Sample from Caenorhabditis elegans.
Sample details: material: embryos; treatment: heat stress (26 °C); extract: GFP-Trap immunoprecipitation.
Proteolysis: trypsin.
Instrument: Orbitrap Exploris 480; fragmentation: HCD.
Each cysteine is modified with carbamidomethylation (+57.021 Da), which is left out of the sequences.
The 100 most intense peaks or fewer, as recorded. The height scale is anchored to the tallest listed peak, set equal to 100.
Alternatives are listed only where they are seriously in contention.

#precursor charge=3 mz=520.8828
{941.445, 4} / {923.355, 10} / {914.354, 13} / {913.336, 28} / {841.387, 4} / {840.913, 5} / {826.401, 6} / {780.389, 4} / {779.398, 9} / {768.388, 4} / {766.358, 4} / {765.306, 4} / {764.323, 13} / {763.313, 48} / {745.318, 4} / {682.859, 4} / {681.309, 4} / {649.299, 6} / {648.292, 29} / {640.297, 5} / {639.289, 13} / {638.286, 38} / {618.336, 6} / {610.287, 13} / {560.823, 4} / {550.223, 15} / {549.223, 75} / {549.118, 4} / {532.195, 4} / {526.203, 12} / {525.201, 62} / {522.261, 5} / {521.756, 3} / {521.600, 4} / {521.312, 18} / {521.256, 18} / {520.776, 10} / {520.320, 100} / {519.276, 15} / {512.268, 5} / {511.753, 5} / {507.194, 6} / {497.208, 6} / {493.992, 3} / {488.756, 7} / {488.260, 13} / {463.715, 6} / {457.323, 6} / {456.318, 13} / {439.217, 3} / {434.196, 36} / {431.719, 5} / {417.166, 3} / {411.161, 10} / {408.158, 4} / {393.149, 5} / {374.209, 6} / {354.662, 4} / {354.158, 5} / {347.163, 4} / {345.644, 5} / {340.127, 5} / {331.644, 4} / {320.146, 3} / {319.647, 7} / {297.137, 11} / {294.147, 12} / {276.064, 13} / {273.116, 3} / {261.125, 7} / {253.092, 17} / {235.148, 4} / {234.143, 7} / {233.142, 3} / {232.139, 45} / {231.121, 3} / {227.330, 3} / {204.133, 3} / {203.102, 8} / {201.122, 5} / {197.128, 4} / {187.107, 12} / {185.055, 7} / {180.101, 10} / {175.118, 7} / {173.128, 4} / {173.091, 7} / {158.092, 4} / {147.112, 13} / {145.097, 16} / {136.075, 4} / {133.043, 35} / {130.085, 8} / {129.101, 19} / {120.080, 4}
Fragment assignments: y1+ +R 175.118 | y2+ +G 232.139 | y3+ +D 347.163 | y4+ +S 434.196 | y5+ +D 549.223 | y6+ +V 648.292 | y7+ +D 763.313 | y8+ +C 923.355 | b2+ +DH 253.092 | b3+ +S 340.127 | b4+ +A 411.161 | b5+ +N 525.201 | b6+ +L 638.286 | b6++ 319.647 | b8+ +CD 913.336 | y1-NH3+ 158.092 | y4-NH3+ 417.166 | y5-NH3+ 532.195 | b4-H2O+ 393.149 | b5-H2O+ 507.194 | a5+ 497.208 | a6+ 610.287 | int. SAN 273.116 | int. CD 276.064 | immonium C(cam) 133.043 | y2+ 13C 233.142 | b6++ 13C 320.146 | b5+ 13C 526.203 | y5+ 13C 550.223 | b6+ 13C 639.289 | b6+ 13C2 640.297 | y6+ 13C 649.299 | y7+ 13C 764.323
Suggested sequence: DHSANLCDVDSDGR (0.99)
Chemical formula: C59H93N21O27S
Error: -0.3 ppm
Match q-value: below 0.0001
Species: Caenorhabditis elegans
Precursor neutral mass: 1559.627 Da
Order not fixed by the main ion series: D1-H2